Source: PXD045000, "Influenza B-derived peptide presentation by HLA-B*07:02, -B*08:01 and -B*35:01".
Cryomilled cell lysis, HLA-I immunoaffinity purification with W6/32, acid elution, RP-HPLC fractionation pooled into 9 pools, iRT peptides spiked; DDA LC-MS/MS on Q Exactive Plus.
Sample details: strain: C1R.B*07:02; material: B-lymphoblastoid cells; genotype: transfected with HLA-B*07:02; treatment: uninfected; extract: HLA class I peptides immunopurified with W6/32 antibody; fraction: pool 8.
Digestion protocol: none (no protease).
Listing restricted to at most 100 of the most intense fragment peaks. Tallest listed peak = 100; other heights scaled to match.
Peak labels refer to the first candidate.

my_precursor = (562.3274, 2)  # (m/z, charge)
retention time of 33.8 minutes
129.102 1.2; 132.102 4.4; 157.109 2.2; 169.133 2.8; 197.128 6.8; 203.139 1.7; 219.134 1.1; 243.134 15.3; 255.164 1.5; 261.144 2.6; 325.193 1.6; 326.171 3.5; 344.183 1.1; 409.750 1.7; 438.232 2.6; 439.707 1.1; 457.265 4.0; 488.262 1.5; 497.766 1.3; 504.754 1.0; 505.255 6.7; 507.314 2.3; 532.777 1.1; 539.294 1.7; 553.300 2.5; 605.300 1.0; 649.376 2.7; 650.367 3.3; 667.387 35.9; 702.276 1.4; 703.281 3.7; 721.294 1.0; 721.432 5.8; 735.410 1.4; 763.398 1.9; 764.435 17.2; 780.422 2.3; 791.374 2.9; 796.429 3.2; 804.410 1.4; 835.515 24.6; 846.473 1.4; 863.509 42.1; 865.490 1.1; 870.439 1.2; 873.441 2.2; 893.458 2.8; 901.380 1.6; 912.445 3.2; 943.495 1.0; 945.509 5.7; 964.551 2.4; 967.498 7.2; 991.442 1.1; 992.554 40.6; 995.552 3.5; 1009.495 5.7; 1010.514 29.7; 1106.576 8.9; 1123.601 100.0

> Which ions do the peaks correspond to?
y1 at 132.102; y2 at 261.144; y4 at 457.265; y9 at 995.552; b6 at 667.387; b7 at 764.435; b8 at 863.509; b9 at 992.554; y2-H2O at 243.134; b6-H2O at 649.376; b6-NH3 at 650.367; b6-H2O^2 at 325.193; b9-NH3^2 at 488.262; a8 at 835.515; a9 at 964.551; int(LDP) at 326.171; int(PRGLD) at 539.294

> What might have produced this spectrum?
KPRGLDPVEI [99%]

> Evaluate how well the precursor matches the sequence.
The theoretical m/z is 562.3271, which gives an error of +0.5 ppm.

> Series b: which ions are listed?
b6, b7, b8 and b9.

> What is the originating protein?
SWI/SNF-related matrix-associated actin-dependent regulator of chromatin subfamily A member 4 (SMARCA4, P51532), residues 357 to 366.